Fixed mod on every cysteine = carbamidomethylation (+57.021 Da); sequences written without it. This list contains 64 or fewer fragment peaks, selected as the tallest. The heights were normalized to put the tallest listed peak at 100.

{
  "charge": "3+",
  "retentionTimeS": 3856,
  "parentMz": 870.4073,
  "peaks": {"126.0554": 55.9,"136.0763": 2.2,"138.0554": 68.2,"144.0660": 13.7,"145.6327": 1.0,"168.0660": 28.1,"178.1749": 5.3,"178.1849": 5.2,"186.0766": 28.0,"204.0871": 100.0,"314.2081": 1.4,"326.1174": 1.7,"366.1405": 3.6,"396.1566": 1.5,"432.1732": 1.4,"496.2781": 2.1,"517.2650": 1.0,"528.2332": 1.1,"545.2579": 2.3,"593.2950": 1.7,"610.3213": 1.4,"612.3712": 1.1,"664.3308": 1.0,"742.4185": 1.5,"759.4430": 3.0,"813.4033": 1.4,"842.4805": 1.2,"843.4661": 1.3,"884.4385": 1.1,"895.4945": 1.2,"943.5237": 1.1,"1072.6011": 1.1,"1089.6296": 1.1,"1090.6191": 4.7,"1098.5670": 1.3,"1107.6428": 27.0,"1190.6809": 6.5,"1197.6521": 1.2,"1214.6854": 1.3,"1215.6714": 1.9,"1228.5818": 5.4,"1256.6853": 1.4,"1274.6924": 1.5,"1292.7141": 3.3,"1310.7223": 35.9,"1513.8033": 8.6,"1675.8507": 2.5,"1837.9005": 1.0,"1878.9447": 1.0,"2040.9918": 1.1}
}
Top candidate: VLTLAN[+1501.5553]FTTK (prob. 90%)
Modifications: an N-glycan of composition HexNAc5Hex3 on N6
Calculated mass: 2608.1889 Da
Error: +4.3 ppm
Explained intensity: 75%
Bonds covered: 5 of 9
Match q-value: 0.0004
Organism: Mus musculus
Residues whose order the peaks leave open: V1-L2, L4-A5, T8-K10
What each peak is:
496.2781  y4
610.3213  y5
895.4945  y8
314.2081  b3
612.3712  b6
759.4430  b7
593.2950  y5-NH3
664.3308  y6-NH3
742.4185  b7-NH3
842.4805  b8-H2O
843.4661  b8-NH3
943.5237  b9-H2O
138.0554  oxonium HexNAc fragment
144.0660  oxonium HexNAc fragment
168.0660  oxonium HexNAc-2H2O
186.0766  oxonium HexNAc-H2O
204.0871  oxonium HexNAc
366.1405  oxonium HexHexNAc
1107.6428  Y0
1310.7223  Y1
1513.8033  Y2
1675.8507  Y3
1837.9005  Y4

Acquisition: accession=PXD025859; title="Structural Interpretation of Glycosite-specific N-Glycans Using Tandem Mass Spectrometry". The sample: organism: Mus musculus; material: brain; treatment: fucosidase. Proteins were subjected to digestion with trypsin. MS/MS on Orbitrap Fusion Lumos, fragmentation by HCD.